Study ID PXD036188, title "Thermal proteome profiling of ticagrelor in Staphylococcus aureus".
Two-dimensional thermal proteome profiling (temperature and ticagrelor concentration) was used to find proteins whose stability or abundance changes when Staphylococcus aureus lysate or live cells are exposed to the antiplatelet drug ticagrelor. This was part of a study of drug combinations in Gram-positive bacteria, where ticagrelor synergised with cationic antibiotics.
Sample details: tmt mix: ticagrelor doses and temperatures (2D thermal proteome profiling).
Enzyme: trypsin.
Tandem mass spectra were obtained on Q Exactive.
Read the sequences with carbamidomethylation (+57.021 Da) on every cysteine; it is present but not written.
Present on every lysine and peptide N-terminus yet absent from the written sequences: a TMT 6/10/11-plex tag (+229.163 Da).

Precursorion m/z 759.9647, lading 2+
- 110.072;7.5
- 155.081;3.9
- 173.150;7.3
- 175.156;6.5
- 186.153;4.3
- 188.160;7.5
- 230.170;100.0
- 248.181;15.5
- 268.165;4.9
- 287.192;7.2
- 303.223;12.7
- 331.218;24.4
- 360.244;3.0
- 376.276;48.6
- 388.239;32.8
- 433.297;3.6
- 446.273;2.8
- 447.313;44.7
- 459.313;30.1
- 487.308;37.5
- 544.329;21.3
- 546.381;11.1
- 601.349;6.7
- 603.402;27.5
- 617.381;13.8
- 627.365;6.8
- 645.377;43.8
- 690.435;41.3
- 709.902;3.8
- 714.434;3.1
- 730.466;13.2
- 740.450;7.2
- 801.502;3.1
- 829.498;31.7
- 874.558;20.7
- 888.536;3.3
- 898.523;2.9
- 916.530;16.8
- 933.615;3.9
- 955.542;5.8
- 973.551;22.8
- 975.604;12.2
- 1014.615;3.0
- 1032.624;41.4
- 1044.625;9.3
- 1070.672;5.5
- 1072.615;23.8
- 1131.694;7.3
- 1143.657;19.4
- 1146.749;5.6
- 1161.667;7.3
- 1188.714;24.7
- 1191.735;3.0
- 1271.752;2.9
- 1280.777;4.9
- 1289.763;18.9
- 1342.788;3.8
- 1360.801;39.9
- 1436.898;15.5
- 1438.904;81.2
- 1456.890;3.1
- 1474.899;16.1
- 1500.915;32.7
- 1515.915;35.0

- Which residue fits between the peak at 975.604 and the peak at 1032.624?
  For a gap of 57.020, the match is glycine (G), with residue mass 57.021.

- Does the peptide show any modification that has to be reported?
  No reportable modification.

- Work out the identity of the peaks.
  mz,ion
376.276,y(1) +K
447.313,y(2) +A
546.381,y(3) +V
603.402,y(4) +G
690.435,y(5) +S
874.558,y(7) +IA
975.604,y(8) +T
1032.624,y(9) +G
1131.694,y(10) +V
1188.714,y(11) +G
331.218,b(1) +T
388.239,b(2) +G
487.308,b(3) +V
544.329,b(4) +G
645.377,b(5) +T
829.498,b(7) +IA
916.530,b(8) +S
973.551,b(9) +G
1072.615,b(10) +V
1143.657,b(11) +A
1014.615,y(9)-H2O
627.365,b(5)-H2O
740.450,b(6)-H2O
898.523,b(8)-H2O
955.542,b(9)-H2O
303.223,a(1)
360.244,a(2)
459.313,a(3)
617.381,a(5)
801.502,a(7)
888.536,a(8)
1044.625,a(10)
230.170,intact tag

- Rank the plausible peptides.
    TGVGTIASGVAK (confident, 99%)